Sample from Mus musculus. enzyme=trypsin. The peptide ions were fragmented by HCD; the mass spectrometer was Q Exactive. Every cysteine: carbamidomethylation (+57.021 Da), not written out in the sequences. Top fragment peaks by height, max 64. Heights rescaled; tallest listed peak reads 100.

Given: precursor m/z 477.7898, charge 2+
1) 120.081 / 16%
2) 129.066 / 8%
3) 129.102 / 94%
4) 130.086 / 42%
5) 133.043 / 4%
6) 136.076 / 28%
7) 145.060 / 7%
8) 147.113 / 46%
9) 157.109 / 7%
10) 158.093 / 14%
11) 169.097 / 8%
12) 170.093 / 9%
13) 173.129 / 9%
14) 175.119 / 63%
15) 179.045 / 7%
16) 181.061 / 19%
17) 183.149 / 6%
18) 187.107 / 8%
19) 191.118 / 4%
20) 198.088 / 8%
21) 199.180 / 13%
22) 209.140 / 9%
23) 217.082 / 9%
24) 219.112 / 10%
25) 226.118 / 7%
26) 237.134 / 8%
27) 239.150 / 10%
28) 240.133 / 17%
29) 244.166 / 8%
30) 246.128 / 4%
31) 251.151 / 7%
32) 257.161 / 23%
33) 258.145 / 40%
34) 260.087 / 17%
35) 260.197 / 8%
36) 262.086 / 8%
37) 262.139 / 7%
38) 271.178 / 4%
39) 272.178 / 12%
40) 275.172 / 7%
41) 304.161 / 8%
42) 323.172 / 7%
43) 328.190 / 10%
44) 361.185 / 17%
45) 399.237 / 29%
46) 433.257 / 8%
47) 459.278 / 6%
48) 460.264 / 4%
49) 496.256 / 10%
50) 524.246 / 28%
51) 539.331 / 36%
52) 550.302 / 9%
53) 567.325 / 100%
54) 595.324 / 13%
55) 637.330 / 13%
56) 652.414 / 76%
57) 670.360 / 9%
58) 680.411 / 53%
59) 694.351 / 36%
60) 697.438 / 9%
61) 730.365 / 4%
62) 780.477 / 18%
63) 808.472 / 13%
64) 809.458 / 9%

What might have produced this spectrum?
RLEPAIQK - 95%

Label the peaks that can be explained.
y(1) = 147.113 | y(2) = 275.172 | b(3) = 399.237 | b(5) = 567.325 | b(6) = 680.411 | b(7) = 808.472 | y(1)-H2O = 129.102 | y(1)-NH3 = 130.086 | y(2)-H2O = 257.161 | y(2)-NH3 = 258.145 | b(4)-NH3++ = 240.133 | b(5)-NH3 = 550.302 | a(5) = 539.331 | a(6) = 652.414 | a(7) = 780.477

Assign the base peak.
The ion b(5) gives the peak at m/z 567.325; it corresponds to the first 5 residues (RLEPA), charge 1+.

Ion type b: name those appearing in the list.
b3, b5, b6 and b7.

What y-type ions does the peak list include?
y1 and y2.

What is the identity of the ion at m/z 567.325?
It is b(5) at m/z 567.325: the first 5 residues (RLEPA), charge 1+.